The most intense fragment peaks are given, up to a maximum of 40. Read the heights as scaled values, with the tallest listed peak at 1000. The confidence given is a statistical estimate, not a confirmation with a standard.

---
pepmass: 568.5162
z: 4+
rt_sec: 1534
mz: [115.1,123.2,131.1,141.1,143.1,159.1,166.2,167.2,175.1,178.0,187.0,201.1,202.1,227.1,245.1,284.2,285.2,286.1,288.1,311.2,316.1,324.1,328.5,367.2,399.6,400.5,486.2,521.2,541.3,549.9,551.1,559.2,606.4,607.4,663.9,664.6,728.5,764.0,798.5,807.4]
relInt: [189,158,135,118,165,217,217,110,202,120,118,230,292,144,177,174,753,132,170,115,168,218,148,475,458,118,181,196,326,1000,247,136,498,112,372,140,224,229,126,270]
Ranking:
1) AATGEEVSAEDLGGADLH(+57.02)C(+57.02)RR | 0.70
2) something else | 0.30
Measured neutral mass: 2270.036 Da
Annotated peaks:
549.9: y9²⁺
606.4: y10²⁺
399.6: y5²⁺
663.9: y11²⁺
541.3: b6-H2O
807.4: y14²⁺
764.0: y13²⁺
728.5: y12²⁺ or b16-H2O²⁺
166.2: y2²⁺
175.1: y1
115.1: a2
486.2: y12³⁺
143.1: b2
559.2: b6

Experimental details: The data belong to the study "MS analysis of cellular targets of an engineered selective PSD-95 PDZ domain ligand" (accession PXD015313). Species of origin: Rattus norvegicus. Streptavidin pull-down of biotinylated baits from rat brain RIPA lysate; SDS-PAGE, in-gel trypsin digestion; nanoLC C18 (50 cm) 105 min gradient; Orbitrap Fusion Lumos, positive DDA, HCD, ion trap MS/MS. Sample conditions: strain: Sprague-Dawley; material: brain lysate pull-down; extract: streptavidin pull-down, in-gel tryptic digest. Cleavage enzyme: trypsin. Precursors were fragmented using HCD; instrument: Orbitrap Fusion Lumos. The fragment scans are low resolution (about ±0.5 m/z).